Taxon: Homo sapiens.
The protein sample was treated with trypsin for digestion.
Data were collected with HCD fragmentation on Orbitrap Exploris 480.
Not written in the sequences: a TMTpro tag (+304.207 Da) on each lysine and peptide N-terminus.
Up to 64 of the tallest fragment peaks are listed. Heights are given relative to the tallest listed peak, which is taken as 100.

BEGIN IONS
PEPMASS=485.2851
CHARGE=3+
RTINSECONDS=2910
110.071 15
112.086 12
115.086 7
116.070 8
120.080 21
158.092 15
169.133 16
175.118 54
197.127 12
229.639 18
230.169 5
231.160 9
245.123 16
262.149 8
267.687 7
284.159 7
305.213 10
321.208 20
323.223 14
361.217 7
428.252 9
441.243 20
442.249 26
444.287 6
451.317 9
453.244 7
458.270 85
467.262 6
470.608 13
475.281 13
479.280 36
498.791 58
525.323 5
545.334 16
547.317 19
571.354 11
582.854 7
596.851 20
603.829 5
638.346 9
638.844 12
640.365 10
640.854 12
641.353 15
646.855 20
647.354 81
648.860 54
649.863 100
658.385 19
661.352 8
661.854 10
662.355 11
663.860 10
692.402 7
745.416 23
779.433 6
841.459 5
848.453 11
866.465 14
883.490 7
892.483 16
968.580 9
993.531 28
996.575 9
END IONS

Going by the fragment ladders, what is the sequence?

Taking the precursor at m/z 485.2851 with its charge of 3+, we get a neutral mass of 1452.833 Da.

Reading from the C-terminal end, the y series starts at water plus a proton (19.018):
y1 175.118: +156.100 = R
y2 262.149: +87.031 = S
y3 361.217: +99.068 = V
y4 458.270: +97.053 = P
y5 571.354: +113.084 = L/I
y6 658.385: +87.031 = S
y7 745.416: +87.031 = S
y8 892.483: +147.067 = F
y9 993.531: +101.048 = T
MH+ - last y ion: 460.31 = R with the terminal +304.21

The b-ion series, read from the N-terminus, with a start of 1.007 (one proton):
b? 883.490: +882.483 = residues not identified by this step
b? 996.575: +113.085 = L/I

The matching sequence is RTFSSIPVSR, which has a calculated mass of 1452.837 Da. Caveat: nothing in these steps tells L from I.

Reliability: almost certain, 99%
Ions assigned: R-NH3 immonium (112.086), F immonium (120.080), y1-NH3 (158.092), internal PV-CO (169.133), y1 (175.118), internal PV (197.127), y4(2+) (229.639), b1(2+) (231.160), y2-NH3 (245.123), y2 (262.149), internal PVS (284.159), tag ion (305.213), y3 (361.217), y4-NH3 (441.243), b5(2+) (442.249), y4 (458.270), precursor-H2O(3+) (479.280), b6(2+) (498.791), b2-NH3 (545.334), b7(2+) (547.317), y5 (571.354), b8(2+) (596.851), b9(2+) (640.365), y6-NH3 (641.353), y6 (658.385), b3-NH3 (692.402), y7 (745.416), b4-NH3 (779.433), b5-NH3 (866.465), b5 (883.490), y8 (892.483), a6 (968.580), y9 (993.531), b6 (996.575)